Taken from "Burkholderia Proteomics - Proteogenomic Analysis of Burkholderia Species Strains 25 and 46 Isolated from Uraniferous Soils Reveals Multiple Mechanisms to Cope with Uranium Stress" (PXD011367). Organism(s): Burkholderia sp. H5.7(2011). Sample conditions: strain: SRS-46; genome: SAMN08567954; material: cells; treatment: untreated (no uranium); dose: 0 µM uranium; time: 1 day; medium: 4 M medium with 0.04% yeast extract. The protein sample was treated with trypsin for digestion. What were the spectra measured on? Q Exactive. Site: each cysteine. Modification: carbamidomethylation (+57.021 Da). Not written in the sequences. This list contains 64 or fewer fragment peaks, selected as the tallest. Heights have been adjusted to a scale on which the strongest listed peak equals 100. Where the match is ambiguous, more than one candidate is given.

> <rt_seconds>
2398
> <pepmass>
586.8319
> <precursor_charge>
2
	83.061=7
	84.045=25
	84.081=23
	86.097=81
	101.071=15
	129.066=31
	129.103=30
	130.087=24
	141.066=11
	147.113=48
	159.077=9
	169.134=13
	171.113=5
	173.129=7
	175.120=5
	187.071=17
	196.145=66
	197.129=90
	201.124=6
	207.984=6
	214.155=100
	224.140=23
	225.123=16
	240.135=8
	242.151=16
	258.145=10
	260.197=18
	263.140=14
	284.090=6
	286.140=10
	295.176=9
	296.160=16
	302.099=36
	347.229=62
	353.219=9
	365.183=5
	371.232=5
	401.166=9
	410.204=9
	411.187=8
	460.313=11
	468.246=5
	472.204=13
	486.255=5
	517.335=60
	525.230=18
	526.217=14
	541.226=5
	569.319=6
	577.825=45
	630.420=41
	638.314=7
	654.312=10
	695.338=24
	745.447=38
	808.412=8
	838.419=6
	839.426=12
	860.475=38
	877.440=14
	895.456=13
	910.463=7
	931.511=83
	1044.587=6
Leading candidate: QIADDLGISIK
Estimated confidence: near certain
Not ruled out: none
PTMs: none
Chemical formula: C51H89N13O18
Monoisotopic mass: 1171.6449 Da
Precursor mass error: +3.7 ppm
Intensity explained: 75%
Bonds covered: 10 of 10
Residues whose order the peaks leave open: none
Identified fragments:
214.155 → a2
931.511 → y9
86.097 → L/I immonium
347.229 → y3
517.335 → y5
147.113 → y1
577.825 → p-H2O^2
630.420 → y6
860.475 → y8
745.447 → y7
302.099 → int(ADD)
129.103 → y1-H2O
84.045 → Q-NH3 immonium
695.338 → b7-H2O
130.087 → y1-NH3
224.140 → b2-H2O
84.081 → K-NH3 immonium
260.197 → y2
525.230 → b5-H2O
187.071 → int(AD)
242.151 → b2
225.123 → b2-NH3
296.160 → b3-NH3
101.071 → a1
526.217 → b5-NH3
895.456 → b9-H2O
460.313 → y4
286.140 → int(DLG)
258.145 → int(GIS)
410.204 → b4-H2O
401.166 → int(DDLG)
159.077 → int(AD-CO)
295.176 → b3-H2O
240.135 → int(GIS-H2O)
411.187 → b4-NH3
173.129 → int(IS-CO)
638.314 → b6-H2O
201.124 → int(IS)
1044.587 → y10
171.113 → int(LG)
371.232 → int(LGIS)